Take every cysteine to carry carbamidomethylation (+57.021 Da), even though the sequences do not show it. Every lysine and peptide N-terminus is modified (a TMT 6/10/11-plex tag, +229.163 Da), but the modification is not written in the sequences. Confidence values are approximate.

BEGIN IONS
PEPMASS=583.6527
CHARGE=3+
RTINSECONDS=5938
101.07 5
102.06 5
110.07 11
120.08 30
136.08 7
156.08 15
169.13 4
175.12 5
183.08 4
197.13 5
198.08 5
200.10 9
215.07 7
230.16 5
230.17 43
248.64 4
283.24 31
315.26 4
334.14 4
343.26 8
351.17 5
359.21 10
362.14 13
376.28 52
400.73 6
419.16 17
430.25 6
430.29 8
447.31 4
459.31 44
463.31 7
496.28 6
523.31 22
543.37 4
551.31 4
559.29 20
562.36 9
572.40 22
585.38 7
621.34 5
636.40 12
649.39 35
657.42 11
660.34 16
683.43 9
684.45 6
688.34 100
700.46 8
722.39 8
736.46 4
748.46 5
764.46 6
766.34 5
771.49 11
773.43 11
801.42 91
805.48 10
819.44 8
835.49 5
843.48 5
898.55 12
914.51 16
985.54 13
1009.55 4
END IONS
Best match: LSLNADSPTGELFR
How sure: 99%
Other contenders: nothing close
PTMs: only the fixed ones; Monoisotopic mass: 1747.9308 Da; Precursor error: +3.2 ppm; Explained intensity: 27%; Backbone bonds with an ion: 9 of 13; Protein match: Geranylgeranyl pyrophosphate synthase-like protein (Dhaf_0098, B8FY62); Residues: 32-45; Order not shown by the fragments: A5-D6, G10-F13
Identified fragments:
* 801.42 = y7-H2O
* 230.17 = cleaved tag
* 120.08 = immonium F
* 657.42 = b4
* 819.44 = y7
* 343.26 = b1
* 430.29 = b2
* 722.39 = y6
* 843.48 = b6
* 175.12 = y1
* 621.34 = y5
* 102.06 = immonium E
* 543.37 = b3
* 315.26 = a1
* 1009.55 = b8-H2O
Looks chimeric with: EAEELIAQIM[Oxidation]K [z=3] - y1 376.28, b2 430.25, y2 523.31, b3 559.29, y3 636.40, b4 688.34, y4 764.46, y5 835.49, b6 914.51, b7 985.54

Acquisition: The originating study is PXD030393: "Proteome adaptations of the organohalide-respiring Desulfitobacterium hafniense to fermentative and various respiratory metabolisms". The sample analysed here came from Desulfitobacterium hafniense DCB-2. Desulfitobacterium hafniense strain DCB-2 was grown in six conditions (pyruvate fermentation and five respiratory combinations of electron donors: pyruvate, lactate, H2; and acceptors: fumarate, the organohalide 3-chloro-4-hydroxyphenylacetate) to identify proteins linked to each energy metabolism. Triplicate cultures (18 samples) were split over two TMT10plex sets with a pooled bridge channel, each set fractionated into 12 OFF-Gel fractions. Cell pellets sonicated, SDS-solubilised, FASP digestion with Lys-C/trypsin, TMT10plex labelling, pooled, OFF-Gel fractionation into 12 fractions; nano RP C18 LC on Orbitrap Fusion Lumos, top-speed DDA with HCD. The sample: strain: DCB-2; material: cells; extract: OFF-Gel peptide fraction; fraction: 01. The enzyme used for digestion was trypsin. Precursors were fragmented using HCD; instrument: Orbitrap Fusion Lumos.